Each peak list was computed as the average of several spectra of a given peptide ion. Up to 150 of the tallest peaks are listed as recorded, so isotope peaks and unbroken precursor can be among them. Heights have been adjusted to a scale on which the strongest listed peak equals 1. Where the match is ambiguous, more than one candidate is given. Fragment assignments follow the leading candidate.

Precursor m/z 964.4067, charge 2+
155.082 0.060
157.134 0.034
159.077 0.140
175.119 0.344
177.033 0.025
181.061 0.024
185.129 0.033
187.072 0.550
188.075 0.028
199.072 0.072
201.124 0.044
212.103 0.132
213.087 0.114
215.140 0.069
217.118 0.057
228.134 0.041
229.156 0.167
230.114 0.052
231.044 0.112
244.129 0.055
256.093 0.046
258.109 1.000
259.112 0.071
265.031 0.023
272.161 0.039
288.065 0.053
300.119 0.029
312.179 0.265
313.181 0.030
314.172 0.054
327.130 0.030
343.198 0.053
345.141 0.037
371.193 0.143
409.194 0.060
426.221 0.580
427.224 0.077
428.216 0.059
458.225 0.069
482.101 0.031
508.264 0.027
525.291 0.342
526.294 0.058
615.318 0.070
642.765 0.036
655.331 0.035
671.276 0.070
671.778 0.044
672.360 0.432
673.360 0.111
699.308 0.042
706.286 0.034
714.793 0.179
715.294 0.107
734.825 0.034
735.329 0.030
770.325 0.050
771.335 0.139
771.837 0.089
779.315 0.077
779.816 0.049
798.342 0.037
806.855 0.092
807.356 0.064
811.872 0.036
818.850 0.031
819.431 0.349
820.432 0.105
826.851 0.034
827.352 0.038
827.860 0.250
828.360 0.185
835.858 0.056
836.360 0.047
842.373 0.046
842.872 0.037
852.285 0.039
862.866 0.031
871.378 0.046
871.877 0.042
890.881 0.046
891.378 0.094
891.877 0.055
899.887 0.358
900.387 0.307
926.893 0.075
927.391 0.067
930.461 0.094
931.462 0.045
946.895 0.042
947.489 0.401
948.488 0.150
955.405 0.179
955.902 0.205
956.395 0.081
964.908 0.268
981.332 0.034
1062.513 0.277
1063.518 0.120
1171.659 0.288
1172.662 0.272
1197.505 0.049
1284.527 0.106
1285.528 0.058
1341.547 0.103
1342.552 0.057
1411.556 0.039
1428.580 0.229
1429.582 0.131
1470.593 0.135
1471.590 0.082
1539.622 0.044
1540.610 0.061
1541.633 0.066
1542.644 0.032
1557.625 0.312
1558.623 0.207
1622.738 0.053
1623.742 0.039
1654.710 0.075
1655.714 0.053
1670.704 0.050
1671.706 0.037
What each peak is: b(3) = 258.109, y(3) = 426.221, b(2) = 187.072, y(5) = 672.360, y(7) = 947.489, y(6) = 819.431, y(1) = 175.119, y(4) = 525.291, y(10) = 1557.625, y(8) = 1062.513, y(2) = 312.179, y(10) 13C = 1558.623, parent-H2O++ 13C = 955.902, parent-H2O++ = 955.405, y(7) 13C = 948.488, b(4) = 371.193, a(2) = 159.077, y(9) = 1470.593, y(8) 13C = 1063.518, y(5) 13C = 673.360, y(6) 13C = 820.432, y(7)-NH3 = 930.461, y(9) 13C = 1471.590, parent-H2O++ 13C2 = 956.395, y(3) 13C = 427.224, y(10)++ = 779.315, b(3) 13C = 259.112, b(5) = 458.225, y(10)-NH3 13C = 1541.633, y(10)-NH3 = 1540.610, y(3)-NH3 = 409.194, y(4) 13C = 526.294, y(11)++ = 835.858, a(4) = 343.198, a(3) = 230.114, y(11) = 1670.704, y(10)++ 13C = 779.816, y(11)++ 13C = 836.360, y(12)++ = 871.378, y(7)-NH3 13C = 931.462, LS internal = 201.124, y(10)-H2O = 1539.622, y(12)++ 13C = 871.877, ALS internal = 272.161, y(11)-NH3++ = 827.352, y(11) 13C = 1671.706, y(5)-NH3 = 655.331, AL-CO internal = 157.134, b(7) = 981.332, y(11)-H2O++ = 826.851, AL internal = 185.129, y(10)-NH3 13C2 = 1542.644, y(12)-NH3++ = 862.866, y(2) 13C = 313.181, b(2) 13C = 188.075, y(4)-NH3 = 508.264
Peptide matches: {"DAALSC(+305.07)DQFFVNHR": 0.99}
PTMs: glutathionylation on C6
Chemical formula: C80H118N24O28S2
Bonds covered: 12 of 13
Species: Escherichia coli

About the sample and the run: Sample origin: Escherichia coli. Ion dissociation was performed by HCD.